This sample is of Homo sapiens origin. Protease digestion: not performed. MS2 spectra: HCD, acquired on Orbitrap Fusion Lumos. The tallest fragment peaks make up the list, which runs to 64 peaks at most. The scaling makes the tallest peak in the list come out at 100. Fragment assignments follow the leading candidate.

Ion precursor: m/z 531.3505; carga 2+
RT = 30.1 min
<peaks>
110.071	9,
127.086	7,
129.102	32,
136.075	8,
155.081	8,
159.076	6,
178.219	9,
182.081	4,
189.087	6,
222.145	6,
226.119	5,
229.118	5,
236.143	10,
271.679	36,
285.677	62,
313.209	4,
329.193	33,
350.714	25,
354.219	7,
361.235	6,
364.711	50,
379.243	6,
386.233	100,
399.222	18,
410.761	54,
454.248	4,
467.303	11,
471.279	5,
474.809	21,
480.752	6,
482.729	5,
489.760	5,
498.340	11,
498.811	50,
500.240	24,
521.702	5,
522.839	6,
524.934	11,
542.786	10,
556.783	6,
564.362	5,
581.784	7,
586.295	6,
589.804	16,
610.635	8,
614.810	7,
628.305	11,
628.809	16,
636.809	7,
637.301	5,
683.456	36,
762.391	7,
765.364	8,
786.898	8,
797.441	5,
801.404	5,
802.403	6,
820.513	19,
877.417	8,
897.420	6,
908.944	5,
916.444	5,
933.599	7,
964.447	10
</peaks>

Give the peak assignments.
- y4, 498.340
- y6 +GK, 683.456
- y7 +H, 820.513
- y7(2+), 410.761
- y8 +L, 933.599
- y8(2+), 467.303
- b3 +KLH, 379.243
- b5 +GK, 564.362
- b3-H2O, 361.235
- p-NH3(2+), 522.839
- imm. H, 110.071

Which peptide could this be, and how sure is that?
KLHGKPIRI (very high, 99%)

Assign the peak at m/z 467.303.
The identity of the m/z 467.303 peak is y8(2+): the last 8 residues (LHGKPIRI), charge 2+.

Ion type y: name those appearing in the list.
y4, y6, y7 and y8.